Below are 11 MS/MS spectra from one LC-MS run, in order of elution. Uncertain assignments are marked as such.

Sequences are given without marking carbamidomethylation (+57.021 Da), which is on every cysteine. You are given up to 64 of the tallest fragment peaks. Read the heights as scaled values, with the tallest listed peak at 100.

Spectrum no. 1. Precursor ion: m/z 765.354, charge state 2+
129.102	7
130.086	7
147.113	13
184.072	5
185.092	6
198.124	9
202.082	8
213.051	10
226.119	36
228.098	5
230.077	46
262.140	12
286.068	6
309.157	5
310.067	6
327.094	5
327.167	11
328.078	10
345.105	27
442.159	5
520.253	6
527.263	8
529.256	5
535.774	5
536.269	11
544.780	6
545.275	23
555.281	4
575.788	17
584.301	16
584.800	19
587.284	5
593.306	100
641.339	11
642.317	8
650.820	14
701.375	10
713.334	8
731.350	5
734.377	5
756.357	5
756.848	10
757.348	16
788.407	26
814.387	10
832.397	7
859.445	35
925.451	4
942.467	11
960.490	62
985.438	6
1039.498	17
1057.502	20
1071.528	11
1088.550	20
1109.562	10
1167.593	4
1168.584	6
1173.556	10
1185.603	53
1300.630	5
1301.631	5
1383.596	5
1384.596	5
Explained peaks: y1 at 147.113, y2 at 262.140, y4 at 545.275, y5 at 701.375, y6 at 788.407, y7 at 859.445, y8 at 960.490, y9 at 1088.550, y9^2 at 544.780, y10 at 1185.603, y10^2 at 593.306, y11 at 1300.630, y11^2 at 650.820, b2 at 230.077, b3 at 345.105, b4 at 442.159, b9 at 985.438, b12 at 1383.596, y1-18 at 129.102, y1-17 at 130.086, y4-18 at 527.263, y9-17 at 1071.528, y9-18^2 at 535.774, y9-17^2 at 536.269, y10-18 at 1167.593, y10-17 at 1168.584, y10-18^2 at 584.301, b2-17 at 213.051, b3-18 at 327.094, b3-17 at 328.078, a2 at 202.082, prec-17^2 at 756.848, internal PQ-28 at 198.124, internal PQ at 226.119, internal PQT-18 at 309.157, internal PQT at 327.167, internal PQTASR at 641.339, y10-18^2+i at 584.800, prec-17^2+i at 757.348, y11+i at 1301.631, b12+i at 1384.596
Best match: NDDPQTASRPWDK (confidence 99%)
Molecular formula: C64H96N20O24
Calculated mass: 1528.6906 Da
Precursor neutral mass: 1528.693 Da

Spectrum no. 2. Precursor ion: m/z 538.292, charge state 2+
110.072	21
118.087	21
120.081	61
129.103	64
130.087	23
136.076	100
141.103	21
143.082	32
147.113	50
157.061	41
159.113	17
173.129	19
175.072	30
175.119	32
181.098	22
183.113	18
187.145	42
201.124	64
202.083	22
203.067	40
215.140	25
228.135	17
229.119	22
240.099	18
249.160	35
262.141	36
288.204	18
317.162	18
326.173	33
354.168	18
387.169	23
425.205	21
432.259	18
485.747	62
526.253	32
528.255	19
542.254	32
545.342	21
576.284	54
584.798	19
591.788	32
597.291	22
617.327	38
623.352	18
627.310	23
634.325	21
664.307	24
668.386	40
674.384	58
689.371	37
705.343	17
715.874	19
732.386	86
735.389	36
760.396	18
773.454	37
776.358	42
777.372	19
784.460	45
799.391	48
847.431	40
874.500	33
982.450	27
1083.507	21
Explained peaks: y1 at 175.119, y2 at 288.204, y4 at 432.259, y5 at 545.342, y6 at 674.384, y7 at 773.454, y8 at 874.500, b2 at 202.083
Best match: NSTVEISGLR (confidence 90%)
Molecular formula: C44H78N14O17
Calculated mass: 1074.5669 Da
Precursor neutral mass: 1074.569 Da

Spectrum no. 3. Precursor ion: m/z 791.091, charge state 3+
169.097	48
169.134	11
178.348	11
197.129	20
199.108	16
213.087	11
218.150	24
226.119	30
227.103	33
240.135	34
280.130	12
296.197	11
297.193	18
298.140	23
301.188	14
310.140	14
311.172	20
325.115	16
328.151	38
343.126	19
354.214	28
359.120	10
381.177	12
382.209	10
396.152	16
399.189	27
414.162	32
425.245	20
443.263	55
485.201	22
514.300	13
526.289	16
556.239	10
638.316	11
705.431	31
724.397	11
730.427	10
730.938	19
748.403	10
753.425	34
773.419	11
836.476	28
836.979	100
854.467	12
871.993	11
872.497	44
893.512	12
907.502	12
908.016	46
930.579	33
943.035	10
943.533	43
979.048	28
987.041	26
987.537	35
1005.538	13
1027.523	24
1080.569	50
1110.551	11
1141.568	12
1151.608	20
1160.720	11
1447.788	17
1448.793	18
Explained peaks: y2 at 218.150, y4 at 443.263, y5 at 514.300, y8 at 753.425, y9 at 854.467, y11 at 1080.569, y12 at 1151.608, y15 at 1447.788, y15^2 at 724.397, y20^2 at 987.041, b2 at 169.097, b3 at 298.140, b4 at 399.189, b3-18 at 280.130, b4-18 at 381.177, internal PAA at 240.135, internal PVV at 296.197, internal PAK at 297.193, internal PET-18 at 310.140, internal PAAA at 311.172, internal PET at 328.151, internal PQK at 354.214, internal PVVET at 526.289, y20^2+i at 987.537, y15+i at 1448.793
Best match: APETPVVETPAKAPETPAAAPQKA (confidence 90%)
Molecular formula: C105H171N27O35
Calculated mass: 2370.2431 Da
Source protein: Plasma membrane-associated cation-binding protein 2 (PCAP2, Q9LU05)
Species: Arabidopsis thaliana
Precursor neutral mass: 2370.251 Da

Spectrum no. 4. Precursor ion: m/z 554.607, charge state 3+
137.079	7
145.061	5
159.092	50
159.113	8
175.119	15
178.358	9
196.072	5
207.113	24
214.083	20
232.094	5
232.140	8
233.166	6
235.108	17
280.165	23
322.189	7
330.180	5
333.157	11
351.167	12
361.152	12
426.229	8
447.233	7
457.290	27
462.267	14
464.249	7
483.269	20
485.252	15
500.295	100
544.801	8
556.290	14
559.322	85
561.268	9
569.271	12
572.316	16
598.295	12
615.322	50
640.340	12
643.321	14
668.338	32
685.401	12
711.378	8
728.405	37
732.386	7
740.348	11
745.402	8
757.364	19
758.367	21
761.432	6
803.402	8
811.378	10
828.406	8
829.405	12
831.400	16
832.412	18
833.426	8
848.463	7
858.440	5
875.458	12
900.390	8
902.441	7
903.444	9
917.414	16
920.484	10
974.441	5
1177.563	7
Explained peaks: y1 at 175.119, y4 at 462.267, y5 at 559.322, y5^2 at 280.165, y6 at 745.402, y10 at 1177.563, b5 at 485.252, b9 at 917.414, b9-17 at 900.390, immonium W at 159.092
Best match: NNGAKPDGYWPSISR (confidence 90%)
Molecular formula: C73H108N22O23
Calculated mass: 1660.7958 Da
Precursor neutral mass: 1660.799 Da
Likely also present: EDRPAVYANSAYFR, charge 3, m/z 553.60; its peaks: y2 at 322.189, y4 at 556.290, b5 at 569.271, y5 at 643.321, b6 at 668.338, y6 at 757.364, y7 at 828.406, b7 at 831.400, b8 at 902.441

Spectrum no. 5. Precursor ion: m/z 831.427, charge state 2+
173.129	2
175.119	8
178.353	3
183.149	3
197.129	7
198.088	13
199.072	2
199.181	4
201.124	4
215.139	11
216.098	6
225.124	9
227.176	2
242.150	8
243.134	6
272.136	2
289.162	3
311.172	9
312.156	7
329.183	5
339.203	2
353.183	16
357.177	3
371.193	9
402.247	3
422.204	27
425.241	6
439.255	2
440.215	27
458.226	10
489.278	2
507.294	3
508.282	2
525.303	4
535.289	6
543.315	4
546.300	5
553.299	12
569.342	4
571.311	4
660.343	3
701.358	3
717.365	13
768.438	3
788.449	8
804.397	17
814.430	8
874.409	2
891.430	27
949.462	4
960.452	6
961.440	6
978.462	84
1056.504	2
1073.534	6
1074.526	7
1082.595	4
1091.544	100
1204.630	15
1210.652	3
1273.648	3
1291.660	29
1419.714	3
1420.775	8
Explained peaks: y1 at 175.119, y2 at 289.162, y3 at 402.247, y4 at 489.278, y5 at 546.300, y6 at 660.343, y7 at 717.365, y8 at 804.397, y9 at 891.430, y10 at 978.462, y11 at 1091.544, y12 at 1204.630, y13 at 1291.660, y14 at 1419.714, b2 at 243.134, b3 at 371.193, b4 at 458.226, b5 at 571.311, y2-17 at 272.136, y9-17 at 874.409, y10-18 at 960.452, y10-17 at 961.440, y11-18 at 1073.534, y11-17 at 1074.526, y13-18 at 1273.648, y14-18^2 at 701.358, b2-18 at 225.124, b3-18 at 353.183, b4-18 at 440.215, b5-18 at 553.299, a2 at 215.139, a5 at 543.315, internal SI-28 at 173.129, internal QS-18 at 198.088, internal II-28 at 199.181, internal SI at 201.124, internal QS at 216.098, internal II at 227.176, internal LQ at 242.150, internal LQS-18 at 311.172, internal LQS at 329.183
Best match: ELQSIISSSGNGSLNR (confidence 99%)
Molecular formula: C67H116N22O27
Calculated mass: 1660.8380 Da
Precursor neutral mass: 1660.839 Da

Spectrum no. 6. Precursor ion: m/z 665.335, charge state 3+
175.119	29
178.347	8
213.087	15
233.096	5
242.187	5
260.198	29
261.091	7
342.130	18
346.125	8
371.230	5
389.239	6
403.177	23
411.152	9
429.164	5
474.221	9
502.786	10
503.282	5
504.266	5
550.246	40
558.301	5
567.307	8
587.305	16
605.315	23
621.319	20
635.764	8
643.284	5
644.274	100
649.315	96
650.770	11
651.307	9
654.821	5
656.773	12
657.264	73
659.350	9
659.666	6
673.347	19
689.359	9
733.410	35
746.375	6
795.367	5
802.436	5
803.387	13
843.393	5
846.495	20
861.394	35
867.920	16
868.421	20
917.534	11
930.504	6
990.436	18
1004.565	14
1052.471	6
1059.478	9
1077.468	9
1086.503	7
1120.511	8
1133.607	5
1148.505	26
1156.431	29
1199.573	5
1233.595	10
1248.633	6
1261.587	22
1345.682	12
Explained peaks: y2 at 260.198, y3 at 389.239, y4 at 504.266, y5 at 605.315, y6 at 733.410, y7 at 846.495, y8 at 917.534, y9 at 1004.565, y9^2 at 502.786, y10 at 1133.607, y10^2 at 567.307, y11 at 1248.633, y12 at 1345.682, y12^2 at 673.347, b3 at 403.177, b4 at 550.246, b5 at 649.315, b7 at 861.394, b8 at 990.436, b9 at 1077.468, b10 at 1148.505, b11 at 1261.587, b14^2 at 803.387, y2-18 at 242.187, y3-18 at 371.230, y5-18 at 587.305, y10-18^2 at 558.301, a5 at 621.319, a10 at 1120.511, a11 at 1233.595, prec-17^3 at 659.666, internal PD at 213.087, internal PDE at 342.130, internal TDE at 346.125, internal PDES at 429.164, internal KTDE at 474.221
Best match: RMDFVPDESAIKTDEIK (confidence 99%)
Molecular formula: C86H140N22O30S
Calculated mass: 1992.9826 Da
Precursor neutral mass: 1992.983 Da

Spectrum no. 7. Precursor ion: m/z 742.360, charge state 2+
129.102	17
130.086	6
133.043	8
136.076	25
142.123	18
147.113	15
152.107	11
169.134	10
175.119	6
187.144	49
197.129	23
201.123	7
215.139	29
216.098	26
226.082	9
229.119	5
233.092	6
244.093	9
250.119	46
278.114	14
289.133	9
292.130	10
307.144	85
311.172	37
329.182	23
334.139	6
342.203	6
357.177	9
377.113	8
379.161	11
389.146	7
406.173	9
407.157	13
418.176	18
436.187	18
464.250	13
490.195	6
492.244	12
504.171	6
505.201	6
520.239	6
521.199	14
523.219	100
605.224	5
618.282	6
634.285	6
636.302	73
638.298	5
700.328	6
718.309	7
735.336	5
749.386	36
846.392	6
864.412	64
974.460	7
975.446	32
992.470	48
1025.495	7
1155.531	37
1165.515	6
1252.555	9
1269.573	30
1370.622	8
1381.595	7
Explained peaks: y1 at 147.113, y2 at 307.144, y3 at 436.187, y4 at 523.219, y5 at 636.302, y6 at 749.386, y7 at 864.412, y8 at 992.470, y9 at 1155.531, y10 at 1269.573, y11 at 1370.622, b2 at 215.139, b3 at 329.182, b4 at 492.244, b6 at 735.336, y1-18 at 129.102, y1-17 at 130.086, y2-18 at 289.133, y3-18 at 418.176, y8-18 at 974.460, y8-17 at 975.446, y10-17 at 1252.555, b2-18 at 197.129, b3-18 at 311.172, b6-17 at 718.309, a2 at 187.144, a4 at 464.250, internal LS at 201.123, internal TN at 216.098, internal DI at 229.119, internal QD at 244.093, internal NY-28 at 250.119, internal NY at 278.114, internal YQ at 292.130, internal DIL at 342.203, internal QDI at 357.177, internal SEC at 377.113, internal TNY at 379.161, internal NYQ at 406.173, internal YQD at 407.157, internal LSEC at 490.195, internal YQDI at 520.239, internal NYQD at 521.199, immonium C(cam) at 133.043, immonium Y at 136.076
Best match: LTNYQDILSECK (confidence 99%)
Molecular formula: C63H102N16O23S
Calculated mass: 1482.7024 Da
Precursor neutral mass: 1482.705 Da

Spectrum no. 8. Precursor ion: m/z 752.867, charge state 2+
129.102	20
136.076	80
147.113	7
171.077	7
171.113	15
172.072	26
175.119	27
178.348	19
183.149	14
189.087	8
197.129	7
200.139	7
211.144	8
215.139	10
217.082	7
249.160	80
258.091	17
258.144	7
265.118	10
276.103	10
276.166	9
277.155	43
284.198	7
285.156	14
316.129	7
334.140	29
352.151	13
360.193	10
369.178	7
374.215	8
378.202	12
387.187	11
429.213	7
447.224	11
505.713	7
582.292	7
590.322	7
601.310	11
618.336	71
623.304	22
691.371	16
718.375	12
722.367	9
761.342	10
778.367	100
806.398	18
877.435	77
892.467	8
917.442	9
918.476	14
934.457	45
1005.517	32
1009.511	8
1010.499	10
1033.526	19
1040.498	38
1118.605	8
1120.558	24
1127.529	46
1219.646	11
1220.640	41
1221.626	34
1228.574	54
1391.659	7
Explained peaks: y1 at 175.119, y3 at 374.215, y5 at 618.336, y6 at 778.367, y7 at 877.435, y8 at 1040.498, y9 at 1127.529, y10 at 1228.574, b2 at 277.155, b3 at 378.202, y5-17 at 601.310, y6-17 at 761.342, b3-18 at 360.193, b4-18 at 447.224, a2 at 249.160, internal TS-18 at 171.077, internal TS at 189.087, internal CP at 258.091, internal YT at 265.118, internal YTS-18 at 334.140, internal YTS at 352.151, immonium Y at 136.076
Best match: LYTSYVCPFAQR (confidence 99%)
Molecular formula: C69H101N17O19S
Calculated mass: 1503.7180 Da
Precursor neutral mass: 1503.719 Da

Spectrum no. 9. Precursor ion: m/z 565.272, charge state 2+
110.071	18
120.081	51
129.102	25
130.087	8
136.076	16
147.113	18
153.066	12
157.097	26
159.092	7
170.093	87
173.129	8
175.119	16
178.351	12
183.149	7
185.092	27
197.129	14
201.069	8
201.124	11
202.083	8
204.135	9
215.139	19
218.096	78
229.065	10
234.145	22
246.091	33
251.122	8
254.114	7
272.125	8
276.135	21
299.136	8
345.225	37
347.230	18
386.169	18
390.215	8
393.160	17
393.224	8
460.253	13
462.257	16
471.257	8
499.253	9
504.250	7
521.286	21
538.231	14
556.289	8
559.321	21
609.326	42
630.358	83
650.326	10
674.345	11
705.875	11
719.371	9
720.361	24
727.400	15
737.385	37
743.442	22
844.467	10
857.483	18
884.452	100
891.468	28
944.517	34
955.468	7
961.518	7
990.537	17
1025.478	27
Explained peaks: y1 at 147.113, y2 at 234.145, y3 at 347.230, y4 at 462.257, y5 at 609.326, y6 at 737.385, y7 at 884.452, b2 at 246.091, b3 at 393.160, y1-18 at 129.102, y1-17 at 130.087, y6-18 at 719.371, y6-17 at 720.361, b2-17 at 229.065, a2 at 218.096, internal QFDI at 504.250, internal FQFD at 538.231, immonium F at 120.081
Best match: NMFQFDISK (confidence 50%) / NMFQFDLSK (confidence 50%)
Precursor neutral mass: 1128.529 Da
Likely also present: EIVNIHVGLAEQAFR, charge 3, m/z 565.98; its peaks: y1 at 175.119, y3 at 393.224, y4 at 521.286, y5 at 650.326, y8 at 891.468, y9 at 990.537

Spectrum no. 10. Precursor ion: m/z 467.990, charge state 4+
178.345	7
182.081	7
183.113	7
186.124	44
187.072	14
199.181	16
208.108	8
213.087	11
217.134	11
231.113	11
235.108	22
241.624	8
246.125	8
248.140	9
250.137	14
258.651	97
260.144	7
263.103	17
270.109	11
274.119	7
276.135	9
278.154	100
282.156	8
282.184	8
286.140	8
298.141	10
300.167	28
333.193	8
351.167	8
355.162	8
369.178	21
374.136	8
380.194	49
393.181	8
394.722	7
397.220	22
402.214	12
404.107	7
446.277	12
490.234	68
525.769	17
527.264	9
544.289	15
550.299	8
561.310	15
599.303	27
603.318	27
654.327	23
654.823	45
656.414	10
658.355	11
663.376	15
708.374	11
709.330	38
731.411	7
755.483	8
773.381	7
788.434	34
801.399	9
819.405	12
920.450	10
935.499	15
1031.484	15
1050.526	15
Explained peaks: y2 at 278.154, y3 at 393.181, y4 at 490.234, y5 at 603.318, y6 at 731.411, y7 at 788.434, y7^2 at 394.722, y8 at 935.499, y9 at 1050.526, y9^2 at 525.769, y10^2 at 599.303, b2 at 186.124, b3 at 300.167, b4 at 397.220, b5 at 544.289, y2-18 at 260.144, y11-17^2 at 654.823, b3-18 at 282.156, b4-17 at 380.194, b5-17 at 527.264, b7-18 at 801.399, internal PD at 213.087, internal FD-28 at 235.108, internal FQ-28 at 248.140, internal FD at 263.103, internal FQ at 276.135, internal FGK at 333.193, internal FGKL at 446.277
Best match: GKNPFQFDFGKLPDMK (confidence 99%)
Molecular formula: C87H129N21O23S
Calculated mass: 1867.9291 Da
Source protein: Protein PLASTID TRANSCRIPTIONALLY ACTIVE 16, chloroplastic (PTAC16, Q9STF2)
Species: Arabidopsis thaliana
Precursor neutral mass: 1867.931 Da

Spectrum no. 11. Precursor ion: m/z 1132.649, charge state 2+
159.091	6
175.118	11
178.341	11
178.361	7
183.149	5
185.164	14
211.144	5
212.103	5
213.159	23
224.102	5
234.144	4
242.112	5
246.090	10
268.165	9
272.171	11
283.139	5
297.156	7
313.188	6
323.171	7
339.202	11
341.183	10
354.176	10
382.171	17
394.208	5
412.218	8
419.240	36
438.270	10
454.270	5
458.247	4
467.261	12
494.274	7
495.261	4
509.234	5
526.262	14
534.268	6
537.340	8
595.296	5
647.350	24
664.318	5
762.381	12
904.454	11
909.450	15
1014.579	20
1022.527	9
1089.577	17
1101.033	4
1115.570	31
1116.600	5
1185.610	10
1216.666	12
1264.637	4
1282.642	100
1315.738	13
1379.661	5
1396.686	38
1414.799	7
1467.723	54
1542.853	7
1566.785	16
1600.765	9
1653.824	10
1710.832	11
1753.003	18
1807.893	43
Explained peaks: y2 at 234.144, y10 at 1014.579, y12 at 1216.666, y13 at 1315.738, y14 at 1414.799, y16 at 1542.853, y18 at 1753.003, b5-17 at 382.171, b6-18 at 494.274, b6-17 at 495.261
Best match: GIGNGLPLGAVVTTPEIASVLASK (confidence 90%)
Molecular formula: C101H174N26O32
Calculated mass: 2263.2787 Da
Precursor neutral mass: 2263.283 Da

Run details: Origin (species): Arabidopsis thaliana. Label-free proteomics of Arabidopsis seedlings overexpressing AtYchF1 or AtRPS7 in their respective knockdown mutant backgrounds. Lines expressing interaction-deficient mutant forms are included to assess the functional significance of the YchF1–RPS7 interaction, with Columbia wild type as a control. Total protein from 11-day-old whole seedlings, chloroform-methanol precipitation, urea lysis, DTT/iodoacetamide, overnight tryptic digestion, C18 desalting; label-free LC-MS/MS on an Orbitrap Fusion Lumos. Recorded for this sample: material: whole seedlings; time: 11 days old. The protein sample was treated with trypsin for digestion. Acquisition details: instrument Orbitrap Fusion Lumos, fragmentation HCD.